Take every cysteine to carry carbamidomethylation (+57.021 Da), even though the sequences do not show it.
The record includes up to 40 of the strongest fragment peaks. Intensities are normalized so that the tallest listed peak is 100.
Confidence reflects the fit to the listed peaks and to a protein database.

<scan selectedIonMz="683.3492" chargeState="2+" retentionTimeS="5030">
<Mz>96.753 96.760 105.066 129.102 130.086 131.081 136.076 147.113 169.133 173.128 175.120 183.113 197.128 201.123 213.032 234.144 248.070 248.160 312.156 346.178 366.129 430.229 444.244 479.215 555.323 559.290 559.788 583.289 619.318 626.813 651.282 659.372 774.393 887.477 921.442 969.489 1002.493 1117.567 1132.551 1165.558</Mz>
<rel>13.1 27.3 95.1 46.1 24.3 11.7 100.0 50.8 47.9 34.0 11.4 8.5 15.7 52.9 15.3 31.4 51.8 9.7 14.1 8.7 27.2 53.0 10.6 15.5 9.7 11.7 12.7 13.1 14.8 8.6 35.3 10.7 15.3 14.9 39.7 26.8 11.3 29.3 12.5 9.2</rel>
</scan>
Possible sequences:
* ISYDIDTKPGEK: 0.99
Modified residues: none
Formula: C60H96N14O22
Calculated mass: 1364.6824 Da
Cleavages seen: 8 of 11
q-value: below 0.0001
Neutral mass: 1364.684 Da
Peak assignments: 129.102 y1-H2O; 130.086 y1-NH3; 136.076 immonium Y; 147.113 y1; 173.128 a2; 183.113 b2-H2O; 201.123 b2; 346.178 b3-H2O; 366.129 int. SYD; 430.229 y4; 444.244 y8 2+; 479.215 b4; 583.289 y10 2+; 626.813 y11 2+; 659.372 y6; 774.393 y7; 887.477 y8; 1002.493 y9; 1165.558 y10

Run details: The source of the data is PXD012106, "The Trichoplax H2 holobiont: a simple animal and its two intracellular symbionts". Organism of origin: Trichoplax sp. H2. The peptides result from digestion with trypsin. Note that the data were acquired on Q Exactive with HCD fragmentation.